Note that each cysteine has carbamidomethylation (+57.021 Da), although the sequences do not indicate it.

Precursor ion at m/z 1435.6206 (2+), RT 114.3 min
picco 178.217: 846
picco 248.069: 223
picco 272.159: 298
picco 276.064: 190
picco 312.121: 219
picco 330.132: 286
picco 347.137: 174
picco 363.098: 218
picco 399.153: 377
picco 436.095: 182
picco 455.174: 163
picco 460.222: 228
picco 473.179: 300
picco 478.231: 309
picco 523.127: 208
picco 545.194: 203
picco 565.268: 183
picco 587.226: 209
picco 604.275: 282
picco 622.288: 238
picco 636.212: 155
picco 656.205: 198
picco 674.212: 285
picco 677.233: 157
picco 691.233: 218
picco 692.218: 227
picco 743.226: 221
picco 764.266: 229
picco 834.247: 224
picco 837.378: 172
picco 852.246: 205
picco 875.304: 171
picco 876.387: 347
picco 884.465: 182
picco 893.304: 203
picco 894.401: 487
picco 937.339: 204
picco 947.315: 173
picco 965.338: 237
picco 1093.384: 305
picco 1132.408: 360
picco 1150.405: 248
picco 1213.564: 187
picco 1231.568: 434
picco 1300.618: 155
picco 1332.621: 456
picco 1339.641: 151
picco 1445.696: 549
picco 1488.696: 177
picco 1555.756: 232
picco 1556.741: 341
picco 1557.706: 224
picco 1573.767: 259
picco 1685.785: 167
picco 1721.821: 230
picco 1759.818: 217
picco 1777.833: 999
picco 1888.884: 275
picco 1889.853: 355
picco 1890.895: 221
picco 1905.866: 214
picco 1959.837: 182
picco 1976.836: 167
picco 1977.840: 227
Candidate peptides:
1) EAESCDCLQGFQLTHSLGGGTGSGMGTL [99%]
Theoretical neutral mass: 2869.2317 Da
Precursor mass error: -1.8 ppm
Intensity explained: 68%
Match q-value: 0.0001
Precursor neutral mass: 2869.227 Da
Termini: one end was not made by the enzyme
Residues whose order the peaks leave open: E1-E3, S4-D6, H15-L17, G19-T21, G24-L28
Fragment ions:
* 248.069 = internal SC
* 272.159 = y3-H2O
* 276.064 = internal CD
* 312.121 = b3-H2O
* 330.132 = b3
* 347.137 = internal GMGT
* 363.098 = internal SCD
* 399.153 = b4-H2O
* 436.095 = internal CDC
* 460.222 = y5-H2O
* 478.231 = y5
* 523.127 = internal SCDC
* 565.268 = y6
* 604.275 = y7-H2O
* 622.288 = y7
* 674.212 = b6-H2O
* 692.218 = b6
* 834.247 = b7-H2O
* 837.378 = y10
* 852.246 = b7
* 876.387 = y11-H2O
* 894.401 = y11
* 937.339 = a8
* 947.315 = b8-H2O
* 965.338 = b8
* 1093.384 = b9
* 1132.408 = b10-H2O
* 1150.405 = b10
* 1213.564 = y14-H2O
* 1231.568 = y14
* 1332.621 = y15
* 1445.696 = y16
* 1555.756 = y17-H2O
* 1556.741 = y17-NH3
* 1573.767 = y17
* 1759.818 = y19-H2O
* 1777.833 = y19
* 1888.884 = y20-NH3
* 1959.837 = b17-NH3
* 1976.836 = b17
* 1977.840 = b17 13C

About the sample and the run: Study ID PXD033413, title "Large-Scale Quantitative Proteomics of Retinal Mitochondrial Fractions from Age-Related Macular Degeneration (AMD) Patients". The biological source of the sample is Homo sapiens. Conditions of this sample: material: retinal pigment epithelium, organelle-enriched fraction; clinical group: no AMD (Minnesota Grading System stage 1). Digestion enzyme: trypsin. Acquisition instrument: Orbitrap Fusion Lumos.